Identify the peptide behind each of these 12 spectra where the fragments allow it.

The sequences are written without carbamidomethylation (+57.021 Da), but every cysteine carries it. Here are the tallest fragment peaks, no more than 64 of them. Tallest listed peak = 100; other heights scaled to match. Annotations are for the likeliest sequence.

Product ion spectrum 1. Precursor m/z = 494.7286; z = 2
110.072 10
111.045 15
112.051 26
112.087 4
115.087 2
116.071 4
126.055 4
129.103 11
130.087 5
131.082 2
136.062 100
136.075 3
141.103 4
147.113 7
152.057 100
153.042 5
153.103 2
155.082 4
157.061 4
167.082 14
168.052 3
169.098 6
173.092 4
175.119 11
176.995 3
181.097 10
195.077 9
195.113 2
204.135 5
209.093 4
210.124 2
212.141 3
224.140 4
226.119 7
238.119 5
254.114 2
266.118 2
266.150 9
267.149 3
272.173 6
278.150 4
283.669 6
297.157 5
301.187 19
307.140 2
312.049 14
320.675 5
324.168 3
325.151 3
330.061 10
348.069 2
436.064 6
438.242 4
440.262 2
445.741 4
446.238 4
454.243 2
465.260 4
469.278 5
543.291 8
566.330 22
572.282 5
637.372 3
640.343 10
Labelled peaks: y1 +K at 147.113, y2 +G at 204.135, y3 +P at 301.187, y5 +PA at 469.278, y6 +P at 566.330, y6^2 at 283.669, y7 +A at 637.372, y1-18 at 129.103, y1-17 at 130.087, b2-98 at 157.061, b3-98 at 254.114, b4-98 at 325.151, p-98^2 at 445.741
What it could be: {"SS(ph)PAPPAPGK": "70%", "S(ph)SPAPPAPGK": "20%"}

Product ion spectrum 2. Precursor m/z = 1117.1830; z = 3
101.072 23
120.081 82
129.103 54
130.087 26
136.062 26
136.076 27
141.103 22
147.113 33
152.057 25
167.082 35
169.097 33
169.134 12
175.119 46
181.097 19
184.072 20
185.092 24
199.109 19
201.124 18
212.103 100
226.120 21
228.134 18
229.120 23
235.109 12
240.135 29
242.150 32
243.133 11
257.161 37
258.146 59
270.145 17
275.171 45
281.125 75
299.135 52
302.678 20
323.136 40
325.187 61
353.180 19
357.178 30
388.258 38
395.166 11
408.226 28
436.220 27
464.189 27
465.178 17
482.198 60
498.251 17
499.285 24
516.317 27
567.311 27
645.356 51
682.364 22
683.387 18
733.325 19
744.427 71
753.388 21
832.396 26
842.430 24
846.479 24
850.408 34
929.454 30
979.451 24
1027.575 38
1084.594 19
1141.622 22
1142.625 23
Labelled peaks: y1 +K at 147.113, y2 +Q at 275.171, y3 +I at 388.258, y4 +Q at 516.317, y5 +E at 645.356, y6 +V at 744.427, y9 +PSV at 1027.575, y10 +G at 1084.594, y11 +G at 1141.622, b3 +SNP at 299.135, y1-18 at 129.103, y1-17 at 130.087, y2-18 at 257.161, y2-17 at 258.146, y4-17 at 499.285, b2-18 at 184.072, b3-18 at 281.125, b4-18 at 395.166, b5-98 at 482.198, b9-98 at 850.408, b10-98 at 979.451, PA-28 internal at 141.103, PS-18 internal at 167.082, PA internal at 169.097, PS internal at 185.092, TV internal at 201.124, NP internal at 212.103, NL internal at 228.134, VE internal at 229.120, QI internal at 242.150, LE internal at 243.133, PAT internal at 270.145, PNL internal at 325.187, VEQ internal at 357.178, PNLLE internal at 567.311, imm(Q) at 101.072, imm(F) at 120.081, y11 M+1 at 1142.625
What it could be: {"SNPNS(ph)PATVEPNLLEADFDDGGPSVVEQIQK as its M+2 isotope": "45%", "S(ph)NPNSPATVEPNLLEADFDDGGPSVVEQIQK as its M+2 isotope": "30%", "SNPNSPAT(ph)VEPNLLEADFDDGGPSVVEQIQK as its M+2 isotope": "10%"}

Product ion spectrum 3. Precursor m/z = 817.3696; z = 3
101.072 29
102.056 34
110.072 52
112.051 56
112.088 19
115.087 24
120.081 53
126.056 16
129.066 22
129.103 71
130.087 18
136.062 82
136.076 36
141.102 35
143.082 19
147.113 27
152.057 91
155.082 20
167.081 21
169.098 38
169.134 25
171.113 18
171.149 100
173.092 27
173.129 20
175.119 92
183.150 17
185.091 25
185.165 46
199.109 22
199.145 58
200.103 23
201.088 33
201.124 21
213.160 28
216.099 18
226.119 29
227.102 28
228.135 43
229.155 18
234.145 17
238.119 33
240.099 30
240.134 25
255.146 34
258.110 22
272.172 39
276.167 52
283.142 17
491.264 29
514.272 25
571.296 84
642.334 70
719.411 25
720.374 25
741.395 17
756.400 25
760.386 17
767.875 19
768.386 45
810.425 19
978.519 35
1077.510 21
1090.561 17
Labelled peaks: y1 +R at 175.119, y2 +P at 272.172, y6 at 514.272, y7 +G at 571.296, y8 +A at 642.334, y9 +V at 741.395, b2 +VV at 199.145, y2-17 at 255.146, y10-98 at 810.425, y12-98 at 978.519, a2 at 171.149, GAP internal at 226.119, VAG internal at 228.135, GGAP internal at 283.142, imm(E) at 102.056, imm(H) at 110.072, imm(R-17) at 112.088
What it could be: {"VVAENNLSHDLT(ph)PAS(ph)VAGGGGAPR as its M+1 isotope": "70%", "VVAENNLS(ph)HDLTPAS(ph)VAGGGGAPR as its M+1 isotope": "15%"}

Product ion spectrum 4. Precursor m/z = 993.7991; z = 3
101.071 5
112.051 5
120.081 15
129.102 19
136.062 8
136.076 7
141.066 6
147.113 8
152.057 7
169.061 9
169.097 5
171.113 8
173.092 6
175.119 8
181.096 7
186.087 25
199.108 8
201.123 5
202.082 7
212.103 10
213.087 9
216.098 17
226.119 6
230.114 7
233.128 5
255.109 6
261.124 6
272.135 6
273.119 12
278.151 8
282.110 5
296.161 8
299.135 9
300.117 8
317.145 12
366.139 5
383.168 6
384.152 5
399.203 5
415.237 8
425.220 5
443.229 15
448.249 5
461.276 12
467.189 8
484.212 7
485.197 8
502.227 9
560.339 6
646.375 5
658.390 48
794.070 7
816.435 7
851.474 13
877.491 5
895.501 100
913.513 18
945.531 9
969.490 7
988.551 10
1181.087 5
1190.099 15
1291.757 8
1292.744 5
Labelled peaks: y1 +K at 147.113, y4 +NSL at 461.276, y5 +V at 560.339, b2 +AN at 186.087, b3 +S at 273.119, b5 +QT at 502.227, y1-18 at 129.102, y10-98 at 988.551, y23-98^2 at 1190.099, b2-17 at 169.061, b3-18 at 255.109, b4-18 at 383.168, b4-17 at 384.152, b5-18 at 484.212, b5-17 at 485.197, TPP-18 internal at 278.151, TPP internal at 296.161, SQT-18 internal at 299.135, SQT internal at 317.145, PPTF internal at 443.229, imm(Q) at 101.071, imm(F) at 120.081, imm(Y) at 136.076
What it could be: {"ANSQTPPTFPYLSSTANDGSS(ph)SKVNSLK as its M+1 isotope": "30%", "ANSQTPPTFPYLSSTANDGSSS(ph)KVNSLK as its M+1 isotope": "30%", "ANSQTPPTFPYLSSTANDGS(ph)SSKVNSLK as its M+1 isotope": "20%"}

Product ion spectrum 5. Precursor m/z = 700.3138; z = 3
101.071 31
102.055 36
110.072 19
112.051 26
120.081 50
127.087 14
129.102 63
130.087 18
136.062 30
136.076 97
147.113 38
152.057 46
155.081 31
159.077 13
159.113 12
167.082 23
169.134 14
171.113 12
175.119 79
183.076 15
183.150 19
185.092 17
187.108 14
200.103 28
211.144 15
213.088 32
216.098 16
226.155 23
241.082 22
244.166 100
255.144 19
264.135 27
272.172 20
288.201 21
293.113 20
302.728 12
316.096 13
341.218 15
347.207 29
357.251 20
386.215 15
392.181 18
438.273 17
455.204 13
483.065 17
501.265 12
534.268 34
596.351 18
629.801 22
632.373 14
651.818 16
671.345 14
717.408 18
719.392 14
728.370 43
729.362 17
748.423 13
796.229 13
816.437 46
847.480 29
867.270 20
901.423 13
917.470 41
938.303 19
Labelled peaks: y1 +R at 175.119, y3 +PN at 386.215, y5 +PL at 596.351, y6^2 +P at 347.207, y8 +PG at 847.480, b4-98 at 455.204, imm(E) at 102.055, imm(H) at 110.072, imm(F) at 120.081
What it could be: {"HS(ph)TFPDVEEEPGPPLPNR as its M+1 isotope": "40%", "HST(ph)FPDVEEEPGPPLPNR as its M+1 isotope": "20%"}

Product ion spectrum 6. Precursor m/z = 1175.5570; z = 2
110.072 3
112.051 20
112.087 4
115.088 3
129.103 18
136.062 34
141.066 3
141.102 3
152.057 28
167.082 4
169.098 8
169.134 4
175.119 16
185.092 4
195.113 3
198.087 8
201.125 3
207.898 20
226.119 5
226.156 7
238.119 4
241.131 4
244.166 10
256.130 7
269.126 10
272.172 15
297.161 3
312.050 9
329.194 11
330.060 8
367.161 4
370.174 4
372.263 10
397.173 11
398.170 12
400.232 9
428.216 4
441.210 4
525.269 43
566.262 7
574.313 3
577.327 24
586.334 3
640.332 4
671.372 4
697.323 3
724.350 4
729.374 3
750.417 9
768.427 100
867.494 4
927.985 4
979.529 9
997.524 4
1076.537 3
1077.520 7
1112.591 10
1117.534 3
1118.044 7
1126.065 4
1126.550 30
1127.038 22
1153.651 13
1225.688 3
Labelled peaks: y2 +PK at 244.166, y3 +K at 372.263, y5 +SD at 574.313, y6 +P at 671.372, y7 +P at 768.427, y8 +V at 867.494, y11 +SSA at 1112.591, y12 +I at 1225.688, y1-18 at 129.103, y2-18 at 226.156, y7-18 at 750.417, b3-98 at 198.087, b4-98 at 269.126, b5-98 at 398.170, b7-98 at 566.262, p-98^2 at 1126.065, PAS-18 internal at 238.119, PAS internal at 256.130, PPSD internal at 397.173, PSDK internal at 428.216, PASAN internal at 441.210, PPSDK internal at 525.269
What it could be: {"AGS(ph)AEPASANTSISSAVPPSDKPK as its M+1 isotope": "45%", "AGSAEPASANTS(ph)ISSAVPPSDKPK as its M+1 isotope": "25%", "AGSAEPAS(ph)ANTSISSAVPPSDKPK as its M+1 isotope": "15%", "AGSAEPASANT(ph)SISSAVPPSDKPK as its M+1 isotope": "10%"}

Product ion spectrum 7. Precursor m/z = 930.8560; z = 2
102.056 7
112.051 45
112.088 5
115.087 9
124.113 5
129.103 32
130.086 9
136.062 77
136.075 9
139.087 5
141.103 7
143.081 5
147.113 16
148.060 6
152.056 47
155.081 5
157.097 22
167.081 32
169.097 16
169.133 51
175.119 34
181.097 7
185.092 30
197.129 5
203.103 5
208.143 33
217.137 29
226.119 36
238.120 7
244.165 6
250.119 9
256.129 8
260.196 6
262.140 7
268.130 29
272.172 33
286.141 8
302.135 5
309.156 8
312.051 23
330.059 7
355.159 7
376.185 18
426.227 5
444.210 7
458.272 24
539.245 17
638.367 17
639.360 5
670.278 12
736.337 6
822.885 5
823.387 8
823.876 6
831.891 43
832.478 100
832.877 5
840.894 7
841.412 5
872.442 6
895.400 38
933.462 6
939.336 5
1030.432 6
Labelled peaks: y1 +K at 147.113, y2 +D at 262.140, y3 +N at 376.185, y4 +Y at 539.245, y5 +M at 670.278, y7 +PQ at 895.400, y1-18 at 129.103, y1-17 at 130.086, a2 at 217.137, imm(Y) at 136.075
What it could be: {"LMPS(ph)TSST(ph)PQMYNDK as its M+1 isotope": "20%", "LMPS(ph)TSS(ph)TPQMYNDK as its M+1 isotope": "10%", "LMPS(ph)TS(ph)STPQMYNDK as its M+1 isotope": "10%", "LMPST(ph)SST(ph)PQMYNDK as its M+1 isotope": "10%"}

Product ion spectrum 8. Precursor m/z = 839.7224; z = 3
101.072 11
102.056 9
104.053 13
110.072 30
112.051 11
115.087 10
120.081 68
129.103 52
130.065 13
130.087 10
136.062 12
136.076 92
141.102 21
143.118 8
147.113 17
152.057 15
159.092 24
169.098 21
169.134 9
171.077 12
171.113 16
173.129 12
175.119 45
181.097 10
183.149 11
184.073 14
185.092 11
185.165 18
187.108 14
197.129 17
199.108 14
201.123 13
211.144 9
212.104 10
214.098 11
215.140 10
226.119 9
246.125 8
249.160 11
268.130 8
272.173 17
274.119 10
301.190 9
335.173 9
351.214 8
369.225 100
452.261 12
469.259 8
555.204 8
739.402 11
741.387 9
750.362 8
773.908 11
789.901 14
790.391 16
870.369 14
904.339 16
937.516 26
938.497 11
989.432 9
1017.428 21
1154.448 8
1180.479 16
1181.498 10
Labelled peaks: y1 +R at 175.119, y2 +P at 272.173, y3 +P at 369.225, y6 +SLT(ph) at 750.362, b5 at 555.204, b7 +WY at 904.339, b8 +L at 1017.428, b9 +Y at 1180.479, y3-18 at 351.214, y4-98 at 452.261, y7-98 at 739.402, y9-98 at 937.516, y9-98^2 at 469.259, a8 at 989.432, PT-28 internal at 171.113, SL-28 internal at 173.129, PT-18 internal at 181.097, SP internal at 185.092, IT-18 internal at 197.129, PT internal at 199.108, SL internal at 201.123, IT internal at 215.140, imm(M) at 104.053, imm(H) at 110.072, imm(Y) at 136.076, imm(W) at 159.092
What it could be: {"MNGDHWYLYITSPTSSLT(ph)PPR as its M+1 isotope": "75%", "MNGDHWYLYITSPTSS(ph)LTPPR as its M+1 isotope": "5%"}

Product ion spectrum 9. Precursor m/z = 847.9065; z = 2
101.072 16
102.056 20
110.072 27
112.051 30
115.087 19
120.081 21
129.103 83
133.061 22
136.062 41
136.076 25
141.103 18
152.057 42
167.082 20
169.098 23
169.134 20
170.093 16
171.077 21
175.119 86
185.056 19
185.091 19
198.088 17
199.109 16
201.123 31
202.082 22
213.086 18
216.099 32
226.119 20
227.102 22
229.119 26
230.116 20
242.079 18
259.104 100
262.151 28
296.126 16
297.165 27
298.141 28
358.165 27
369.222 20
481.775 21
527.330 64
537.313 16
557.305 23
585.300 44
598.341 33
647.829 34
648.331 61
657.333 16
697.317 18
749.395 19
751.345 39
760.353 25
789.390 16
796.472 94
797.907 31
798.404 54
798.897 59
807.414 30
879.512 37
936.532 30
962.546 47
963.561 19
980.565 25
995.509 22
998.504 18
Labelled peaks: y1 +R at 175.119, y5 at 527.330, y8 +PTA at 796.472, y9-98 at 879.512, y10-98 at 980.565, y15-17^2 at 760.353
What it could be: {"ASNTSGVTT(ph)PTAPAAIR": "40%", "ASNT(ph)SGVTTPTAPAAIR": "5%"}

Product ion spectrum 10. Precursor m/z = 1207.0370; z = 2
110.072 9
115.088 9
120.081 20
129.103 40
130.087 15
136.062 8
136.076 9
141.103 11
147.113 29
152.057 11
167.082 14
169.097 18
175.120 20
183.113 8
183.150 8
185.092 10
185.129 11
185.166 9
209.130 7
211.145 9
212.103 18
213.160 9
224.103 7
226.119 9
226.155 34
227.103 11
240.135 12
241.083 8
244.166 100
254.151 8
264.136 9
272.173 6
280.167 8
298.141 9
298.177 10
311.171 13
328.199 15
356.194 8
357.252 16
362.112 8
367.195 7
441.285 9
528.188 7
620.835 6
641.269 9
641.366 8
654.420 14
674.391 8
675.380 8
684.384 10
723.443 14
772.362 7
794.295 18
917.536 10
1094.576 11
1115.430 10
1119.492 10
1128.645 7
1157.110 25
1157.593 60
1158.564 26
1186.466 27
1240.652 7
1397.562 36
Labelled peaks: y1 +K at 147.113, y2 +P at 244.166, y3 +L at 357.252, y6 +PSL at 654.420, b6 at 794.295, b9 +YSA at 1115.430, b10 +A at 1186.466, b12 +PN at 1397.562, y1-18 at 129.103, y1-17 at 130.087, y2-18 at 226.155, y7-98 at 723.443, y11-98 at 1128.645, AAP internal at 240.135, PSL-18 internal at 280.167, PSL internal at 298.177, PPS(ph) internal at 362.112, imm(Y) at 136.076
What it could be: {"YDDREDYSAAPNPPS(ph)PSLLPK as its M+1 isotope": "90%"}

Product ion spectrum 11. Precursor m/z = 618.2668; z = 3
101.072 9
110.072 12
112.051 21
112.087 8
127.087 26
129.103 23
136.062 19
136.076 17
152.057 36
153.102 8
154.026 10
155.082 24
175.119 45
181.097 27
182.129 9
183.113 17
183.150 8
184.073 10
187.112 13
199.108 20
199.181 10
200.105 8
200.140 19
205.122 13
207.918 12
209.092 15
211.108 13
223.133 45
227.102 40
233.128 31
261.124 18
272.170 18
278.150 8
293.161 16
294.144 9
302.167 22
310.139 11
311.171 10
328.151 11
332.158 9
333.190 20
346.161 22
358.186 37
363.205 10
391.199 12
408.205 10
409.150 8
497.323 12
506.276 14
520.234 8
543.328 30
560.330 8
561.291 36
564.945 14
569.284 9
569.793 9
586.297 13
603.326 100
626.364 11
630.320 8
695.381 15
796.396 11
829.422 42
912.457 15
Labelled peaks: none
What it could be: unknown

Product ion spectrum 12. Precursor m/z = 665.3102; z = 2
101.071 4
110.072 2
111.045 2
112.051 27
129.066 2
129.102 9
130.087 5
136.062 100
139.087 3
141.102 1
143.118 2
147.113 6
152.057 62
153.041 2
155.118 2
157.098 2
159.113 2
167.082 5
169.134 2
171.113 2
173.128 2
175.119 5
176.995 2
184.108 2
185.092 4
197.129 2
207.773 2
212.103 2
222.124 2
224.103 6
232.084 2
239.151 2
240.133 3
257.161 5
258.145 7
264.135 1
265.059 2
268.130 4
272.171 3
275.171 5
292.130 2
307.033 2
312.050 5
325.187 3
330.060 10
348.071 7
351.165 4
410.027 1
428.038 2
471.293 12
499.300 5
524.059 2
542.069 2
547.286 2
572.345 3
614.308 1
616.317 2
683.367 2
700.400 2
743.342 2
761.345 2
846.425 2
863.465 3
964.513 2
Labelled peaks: y1 +K at 147.113, y2 +Q at 275.171, y4 +PV at 471.293, y5 +T at 572.345, y6 +Q at 700.400, y7 +Y at 863.465, y8 +T at 964.513, b2 +S(ph)P at 265.059, y1-18 at 129.102, y1-17 at 130.087, y2-18 at 257.161, y2-17 at 258.145, y6-17 at 683.367, b2-98 at 167.082, b3-98 at 268.130, b7-98 at 761.345, p-98^2 at 616.317, imm(Q) at 101.071
What it could be: {"S(ph)PTTYQTPVQK": "95%"}

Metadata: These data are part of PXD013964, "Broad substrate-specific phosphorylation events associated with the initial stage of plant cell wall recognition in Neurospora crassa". The sample comes from Neurospora crassa. The protein sample was treated with trypsin for digestion. What were the spectra measured on? Q Exactive.